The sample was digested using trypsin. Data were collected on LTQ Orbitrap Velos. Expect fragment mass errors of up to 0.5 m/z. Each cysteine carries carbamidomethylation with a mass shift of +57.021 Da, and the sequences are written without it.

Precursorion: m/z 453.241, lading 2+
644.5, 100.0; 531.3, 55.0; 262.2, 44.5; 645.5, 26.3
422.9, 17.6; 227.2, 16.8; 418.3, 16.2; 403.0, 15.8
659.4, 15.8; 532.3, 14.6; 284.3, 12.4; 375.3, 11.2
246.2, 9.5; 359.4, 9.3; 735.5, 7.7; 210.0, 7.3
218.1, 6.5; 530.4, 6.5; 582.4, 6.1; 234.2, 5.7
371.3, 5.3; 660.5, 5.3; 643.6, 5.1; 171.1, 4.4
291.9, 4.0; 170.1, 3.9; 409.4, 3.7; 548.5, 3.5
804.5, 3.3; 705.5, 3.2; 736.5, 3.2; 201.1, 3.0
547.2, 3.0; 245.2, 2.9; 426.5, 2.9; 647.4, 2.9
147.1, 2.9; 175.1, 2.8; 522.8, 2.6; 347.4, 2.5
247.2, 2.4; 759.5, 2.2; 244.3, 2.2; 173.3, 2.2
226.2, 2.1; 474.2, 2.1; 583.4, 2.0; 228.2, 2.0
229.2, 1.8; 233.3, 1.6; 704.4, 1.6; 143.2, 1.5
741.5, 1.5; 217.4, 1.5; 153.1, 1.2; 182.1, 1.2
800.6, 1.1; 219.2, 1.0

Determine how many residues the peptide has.
A total of 8 residues.

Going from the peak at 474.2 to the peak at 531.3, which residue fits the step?
Spacing 57.1 -> glycine (G), residue mass 57.0.

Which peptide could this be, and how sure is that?
1) TCIGDLVK - secure

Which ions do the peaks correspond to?
147.1 = y1 | 234.2 = a2 | 244.3 = b2-H2O | 246.2 = y2 | 262.2 = b2 | 347.4 = a3 | 359.4 = y3 | 375.3 = b3 | 403.0 = y7++ | 474.2 = y4 | 531.3 = y5 | 532.3 = y5 M+1 | 547.2 = b5 | 644.5 = y6 | 645.5 = y6 M+1 | 759.5 = b7 | 804.5 = y7

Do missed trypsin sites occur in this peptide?
None present.

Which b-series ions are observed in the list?
b2, b3, b5 and b7.

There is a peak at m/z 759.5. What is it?
The signal at m/z 759.5 is annotated b7: the first 7 residues (TCIGDLV), charge 1+.

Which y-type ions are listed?
y1, y2, y3, y4, y5, y6 and y7.